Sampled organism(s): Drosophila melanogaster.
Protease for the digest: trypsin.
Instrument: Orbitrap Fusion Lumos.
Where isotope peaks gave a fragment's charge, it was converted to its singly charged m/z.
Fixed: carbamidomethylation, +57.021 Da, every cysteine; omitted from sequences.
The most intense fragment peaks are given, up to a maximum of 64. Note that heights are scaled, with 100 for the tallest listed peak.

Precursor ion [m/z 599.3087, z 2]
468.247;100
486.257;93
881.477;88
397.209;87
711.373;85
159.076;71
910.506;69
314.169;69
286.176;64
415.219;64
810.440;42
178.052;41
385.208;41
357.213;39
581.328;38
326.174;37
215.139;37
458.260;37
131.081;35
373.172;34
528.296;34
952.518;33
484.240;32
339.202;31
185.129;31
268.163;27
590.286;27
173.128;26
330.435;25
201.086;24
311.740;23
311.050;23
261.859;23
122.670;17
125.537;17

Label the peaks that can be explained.
- y3 +YSK, 397.21
- y4 +S, 484.24
- y6 +VQ, 711.37
- y7 +V, 810.44
- y8 +A, 881.48
- y9 +A, 952.52
- b2 +SA, 159.08
- y9-17^2+, 468.25
- a2, 131.08

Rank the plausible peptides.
{"SASAAVVQSYSK": "confident, 99%"}

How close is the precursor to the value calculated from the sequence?
Theory gives m/z 599.3091; the error is then -0.7 ppm.

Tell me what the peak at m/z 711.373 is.
m/z 711.373 is y6: the last 6 residues (VQSYSK), charge 1+.

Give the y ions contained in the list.
y3, y4, y6, y7, y8 and y9.

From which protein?
Hermes, isoform A (hrm, Q7JWI7), residues 303 to 314.